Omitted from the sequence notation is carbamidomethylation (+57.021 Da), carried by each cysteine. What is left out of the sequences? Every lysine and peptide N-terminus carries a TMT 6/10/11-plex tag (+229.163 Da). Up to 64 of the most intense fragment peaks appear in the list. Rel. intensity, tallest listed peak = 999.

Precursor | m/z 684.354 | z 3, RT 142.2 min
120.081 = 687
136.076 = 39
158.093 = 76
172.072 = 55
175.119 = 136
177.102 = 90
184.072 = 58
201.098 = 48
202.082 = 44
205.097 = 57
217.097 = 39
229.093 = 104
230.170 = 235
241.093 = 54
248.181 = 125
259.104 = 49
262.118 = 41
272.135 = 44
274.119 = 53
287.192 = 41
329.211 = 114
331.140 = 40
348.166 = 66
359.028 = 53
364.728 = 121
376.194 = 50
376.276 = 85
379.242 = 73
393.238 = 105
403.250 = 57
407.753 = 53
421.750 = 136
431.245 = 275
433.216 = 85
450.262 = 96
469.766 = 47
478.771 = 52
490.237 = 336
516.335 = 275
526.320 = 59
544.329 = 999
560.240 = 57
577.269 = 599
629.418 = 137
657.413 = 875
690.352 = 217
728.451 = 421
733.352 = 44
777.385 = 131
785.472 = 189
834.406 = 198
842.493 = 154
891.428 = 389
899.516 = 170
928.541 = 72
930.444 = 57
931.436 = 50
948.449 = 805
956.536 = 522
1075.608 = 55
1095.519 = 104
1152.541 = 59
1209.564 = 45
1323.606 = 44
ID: GGSLLAGGGGFGGGSLSGGGGSR, very high
Elemental formula: C82[13C]4H140N27[15N]O30 | Backbone bonds with an ion: 19 of 22 | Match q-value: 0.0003 | Protein: Keratin, type I cytoskeletal 15 (KRT15, P19012) | Position in protein: 20-42 | Precursor neutral mass: 2050.040 Da | Order taken from the database: G2-S3, G20-S22
Assigned peaks: y1 (175.12), y4 (376.19), y5 (433.22), y6 (490.24), y7 (577.27), y8 (690.35), y9 (777.39), y10 (834.41), y11 (891.43), y12 (948.45), y13 (1095.52), y14 (1152.54), y15 (1209.56), y17 (1323.61), b1 (287.19), b3 (431.25), b4 (544.33), b5 (657.41), b6 (728.45), b7 (785.47), b8 (842.49), b9 (899.52), b10 (956.54), y1-NH3 (158.09), y7-NH3 (560.24), y12-H2O (930.44), b4-H2O (526.32), a3 (403.25), a4 (516.34), a5 (629.42), a10 (928.54), internal GGG (172.07), internal GF-CO (177.10), internal GGS-H2O (184.07), internal GGS (202.08), internal GF (205.10), internal GGGG (229.09), internal GGGS (259.10), internal GGF (262.12), immonium F (120.08), cleaved tag (230.17)

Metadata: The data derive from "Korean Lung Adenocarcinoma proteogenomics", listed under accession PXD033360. The sample is from Homo sapiens. Sample conditions: material: lung tissue; clinical group: never-smoker lung adenocarcinoma without EGFR or ALK alteration; extract: tryptic peptides, high-pH reversed-phase fraction, global proteome; fraction: 8. Protease for the digest: trypsin. Spectra were acquired by HCD fragmentation; the instrument was Q Exactive.